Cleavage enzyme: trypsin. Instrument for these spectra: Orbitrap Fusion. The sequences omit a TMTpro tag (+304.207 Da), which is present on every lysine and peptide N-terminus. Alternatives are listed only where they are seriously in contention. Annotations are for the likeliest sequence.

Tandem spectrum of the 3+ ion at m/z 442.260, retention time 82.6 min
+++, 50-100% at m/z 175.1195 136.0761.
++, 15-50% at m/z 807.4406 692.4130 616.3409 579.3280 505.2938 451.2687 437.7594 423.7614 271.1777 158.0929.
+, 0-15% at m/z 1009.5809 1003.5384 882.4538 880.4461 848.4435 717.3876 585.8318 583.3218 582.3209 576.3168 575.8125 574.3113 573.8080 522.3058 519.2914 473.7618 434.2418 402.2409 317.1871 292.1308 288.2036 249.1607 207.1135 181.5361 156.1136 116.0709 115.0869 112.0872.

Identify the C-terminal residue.
R, arginine.

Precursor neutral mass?
By the relation M = (m/z − 1.00728) × 3, M is 1323.758 Da.

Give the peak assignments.
ion	m/z
y1 +R	175.1195
y2 +L	288.2036
y3 +Y	451.2687
y4 +A	522.3058
y5 +G	579.3280
y6 +L	692.4130
y7 +D	807.4406
b3^2 +GRD	317.1871
b5^2 +LG	402.2409
b6^2 +A	437.7594
b7^2 +Y	519.2914
y1-NH3	158.0929
y2-NH3	271.1777
y3-NH3	434.2418
y8-NH3^2	473.7618
b3-NH3	616.3409
internal GAY	292.1308
Imm-R-NH3	112.0872
Imm-Y	136.0761

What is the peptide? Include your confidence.
GRDLGAYLR (prob. 0.99)